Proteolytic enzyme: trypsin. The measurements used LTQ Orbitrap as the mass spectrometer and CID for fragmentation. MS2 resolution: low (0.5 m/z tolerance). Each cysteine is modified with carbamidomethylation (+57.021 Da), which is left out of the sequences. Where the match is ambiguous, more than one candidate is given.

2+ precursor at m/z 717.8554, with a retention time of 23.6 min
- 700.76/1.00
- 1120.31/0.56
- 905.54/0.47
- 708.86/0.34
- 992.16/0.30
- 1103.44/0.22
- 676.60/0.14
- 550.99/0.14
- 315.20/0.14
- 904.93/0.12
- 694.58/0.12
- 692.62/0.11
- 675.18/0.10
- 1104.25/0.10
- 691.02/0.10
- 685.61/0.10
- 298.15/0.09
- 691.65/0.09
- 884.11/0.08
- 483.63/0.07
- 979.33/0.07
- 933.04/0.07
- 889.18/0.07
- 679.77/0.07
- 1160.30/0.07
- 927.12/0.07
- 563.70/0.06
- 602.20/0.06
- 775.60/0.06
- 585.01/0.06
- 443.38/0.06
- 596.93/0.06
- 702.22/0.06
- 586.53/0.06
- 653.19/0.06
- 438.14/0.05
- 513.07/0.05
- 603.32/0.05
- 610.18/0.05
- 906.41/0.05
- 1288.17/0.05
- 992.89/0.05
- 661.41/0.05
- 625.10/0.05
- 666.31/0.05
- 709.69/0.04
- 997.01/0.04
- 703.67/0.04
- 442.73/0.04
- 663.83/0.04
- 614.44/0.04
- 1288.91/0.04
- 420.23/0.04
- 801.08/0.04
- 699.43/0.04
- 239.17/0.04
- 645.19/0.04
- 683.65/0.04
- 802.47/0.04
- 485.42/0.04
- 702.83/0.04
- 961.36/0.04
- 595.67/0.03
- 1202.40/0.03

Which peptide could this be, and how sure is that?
{"WQQSPAGELYQK": "99%"}

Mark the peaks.
ion	m/z
b2+	315.20
y3+	438.14
b4-NH3+	513.07
y4+	550.99
b5-NH3+	610.18
precursor-H2O++	708.86
b8+	884.11
y8+	905.54
y8+ isotope	906.41
b9-H2O+	979.33
y9+	992.16
y10-NH3+	1103.44
y10-NH3+ isotope	1104.25
y10+	1120.31
b10+	1160.30

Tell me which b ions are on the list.
b2, b8 and b10.

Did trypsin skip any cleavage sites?
No missed sites.

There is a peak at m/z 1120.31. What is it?
That's y10+ at m/z 1120.31, in other words the last 10 residues (QSPAGELYQK), charge 1+.